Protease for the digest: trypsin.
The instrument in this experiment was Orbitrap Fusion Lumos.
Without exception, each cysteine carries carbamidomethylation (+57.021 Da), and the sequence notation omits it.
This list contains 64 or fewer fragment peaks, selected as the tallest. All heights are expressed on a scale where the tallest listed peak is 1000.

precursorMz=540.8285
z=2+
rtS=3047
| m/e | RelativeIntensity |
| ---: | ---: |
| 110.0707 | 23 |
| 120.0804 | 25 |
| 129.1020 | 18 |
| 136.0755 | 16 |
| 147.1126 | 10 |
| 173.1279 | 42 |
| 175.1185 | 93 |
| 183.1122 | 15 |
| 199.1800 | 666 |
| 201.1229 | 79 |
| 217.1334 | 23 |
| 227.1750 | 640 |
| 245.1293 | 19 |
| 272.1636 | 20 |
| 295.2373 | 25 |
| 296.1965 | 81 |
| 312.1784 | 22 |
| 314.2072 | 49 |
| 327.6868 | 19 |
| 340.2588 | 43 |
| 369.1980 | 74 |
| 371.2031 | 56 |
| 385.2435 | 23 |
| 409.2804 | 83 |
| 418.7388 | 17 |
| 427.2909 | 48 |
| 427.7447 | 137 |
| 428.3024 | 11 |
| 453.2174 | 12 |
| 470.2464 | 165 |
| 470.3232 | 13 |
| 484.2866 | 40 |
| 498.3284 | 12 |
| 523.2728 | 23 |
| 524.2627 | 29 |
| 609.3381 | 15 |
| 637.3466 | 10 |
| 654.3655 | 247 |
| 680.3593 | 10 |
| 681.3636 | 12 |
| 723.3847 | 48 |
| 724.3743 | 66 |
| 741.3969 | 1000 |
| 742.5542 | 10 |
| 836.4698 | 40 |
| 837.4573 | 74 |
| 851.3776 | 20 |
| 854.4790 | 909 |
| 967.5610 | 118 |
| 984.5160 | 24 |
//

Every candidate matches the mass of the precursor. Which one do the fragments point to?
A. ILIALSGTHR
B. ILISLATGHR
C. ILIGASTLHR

B, sequence ILISLATGHR.

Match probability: 0.99
Explained peaks:
m/z 110.0707: imm H
m/z 173.1279: IS-CO internal
m/z 175.1185: y1
m/z 183.1122: IS-H2O internal
m/z 199.1800: a2
m/z 201.1229: IS internal
m/z 227.1750: b2
m/z 296.1965: LIS-H2O internal
m/z 312.1784: y2
m/z 314.2072: LIS internal
m/z 327.6868: y6++
m/z 340.2588: b3
m/z 369.1980: y3
m/z 371.2031: y7++
m/z 385.2435: ISLA internal
m/z 409.2804: b4-H2O
m/z 418.7388: y8-H2O++
m/z 427.2909: b4
m/z 427.7447: y8++
m/z 453.2174: y4-NH3
m/z 470.2464: y4
m/z 484.2866: y9++
m/z 523.2728: y5-H2O
m/z 637.3466: y6-NH3
m/z 654.3655: y6
m/z 723.3847: y7-H2O
m/z 724.3743: y7-NH3
m/z 741.3969: y7
m/z 836.4698: y8-H2O
m/z 837.4573: y8-NH3
m/z 854.4790: y8
m/z 967.5610: y9